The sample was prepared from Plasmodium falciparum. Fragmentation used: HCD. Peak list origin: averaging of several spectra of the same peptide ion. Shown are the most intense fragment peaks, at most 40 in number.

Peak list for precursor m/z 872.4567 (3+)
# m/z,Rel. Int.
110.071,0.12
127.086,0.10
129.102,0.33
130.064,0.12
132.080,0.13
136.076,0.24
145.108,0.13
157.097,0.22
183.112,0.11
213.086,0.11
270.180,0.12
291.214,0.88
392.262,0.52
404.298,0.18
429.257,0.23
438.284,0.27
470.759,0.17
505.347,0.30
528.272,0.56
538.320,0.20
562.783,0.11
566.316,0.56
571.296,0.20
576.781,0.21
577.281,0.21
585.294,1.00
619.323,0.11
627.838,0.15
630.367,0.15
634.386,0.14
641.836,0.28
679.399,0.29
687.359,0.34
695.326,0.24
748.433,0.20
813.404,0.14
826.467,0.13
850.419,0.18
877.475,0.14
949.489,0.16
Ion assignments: 110.071 = imm. H, 145.108 = tag ion, 291.214 = y1, 392.262 = y2, 429.257 = b3, 470.759 = b7++, 505.347 = y3, 528.272 = b8++, 538.320 = a4, 566.316 = b4, 576.781 = b9-NH3++, 577.281 = b9-NH3++ isotope, 585.294 = b9++, 634.386 = y4, 641.836 = b10++, 679.399 = b5, 748.433 = y5, 813.404 = b13++, 826.467 = b6, 877.475 = y6
Candidates, best first:
* (itraq4)-GINHLFNDNIIDDLENELTK(itraq4) [very high, 99%]
Bonds covered: 15 of 19; Order taken from the database: G1-N3, I11-D13